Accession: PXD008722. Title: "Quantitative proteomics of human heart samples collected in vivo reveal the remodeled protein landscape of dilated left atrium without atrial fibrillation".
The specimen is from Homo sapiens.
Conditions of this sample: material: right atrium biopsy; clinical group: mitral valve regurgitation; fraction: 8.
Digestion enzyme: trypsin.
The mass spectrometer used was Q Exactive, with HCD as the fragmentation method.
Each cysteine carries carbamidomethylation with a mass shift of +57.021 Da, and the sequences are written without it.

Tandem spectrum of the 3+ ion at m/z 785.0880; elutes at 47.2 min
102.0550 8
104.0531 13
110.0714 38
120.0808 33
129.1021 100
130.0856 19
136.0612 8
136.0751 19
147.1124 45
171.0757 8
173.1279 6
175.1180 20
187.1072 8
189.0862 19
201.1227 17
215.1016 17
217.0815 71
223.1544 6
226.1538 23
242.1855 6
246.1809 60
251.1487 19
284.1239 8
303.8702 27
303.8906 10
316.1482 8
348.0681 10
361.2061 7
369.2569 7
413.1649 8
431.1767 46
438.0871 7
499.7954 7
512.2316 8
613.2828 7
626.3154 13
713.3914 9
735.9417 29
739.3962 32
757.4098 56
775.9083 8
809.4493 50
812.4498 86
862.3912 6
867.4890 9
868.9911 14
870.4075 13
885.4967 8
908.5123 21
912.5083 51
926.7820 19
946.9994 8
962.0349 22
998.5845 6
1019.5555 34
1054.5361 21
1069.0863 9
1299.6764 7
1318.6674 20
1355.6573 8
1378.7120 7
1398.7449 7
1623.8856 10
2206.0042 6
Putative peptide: TDVDVSLPKVEGDLKGPEIDVK (confidence 0.99)
Mods: none; Chemical formula: C103H173N25O37; Intensity explained: 67%; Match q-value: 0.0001; Protein match: Neuroblast differentiation-associated protein AHNAK (AHNAK, Q09666); Residues: 1595-1616; Species: Homo sapiens; Stretches of unproven order: T1-D2, P8-K9, E11-D13, G16-I19
Assignments: 102.06: immonium E | 129.10: y1-H2O | 130.09: y1-NH3 | 147.11: y1 | 173.13: int SL-CO | 187.11: int VS | 189.09: a2 | 201.12: int SL | 215.10: int DV | 217.08: b2 | 226.15: int PK | 242.19: int LK | 246.18: y2 | 284.12: int GPE | 316.15: b3 | 361.21: y3 | 413.16: b4-H2O | 431.18: b4 | 499.80: y9++ | 512.23: b5-H2O | 626.32: int PKVEGD | 739.40: y7-H2O | 757.41: y7 | 812.45: y15++ | 867.49: y8-H2O | 868.99: y16++ | 885.50: y8 | 912.51: y17++ | 962.03: y18++ | 998.58: y9 | 1019.56: y19++ | 1054.54: b20++ | 1069.09: y20++ | 1299.68: y12 | 1355.66: b13 | 1398.74: y13 | 1623.89: y15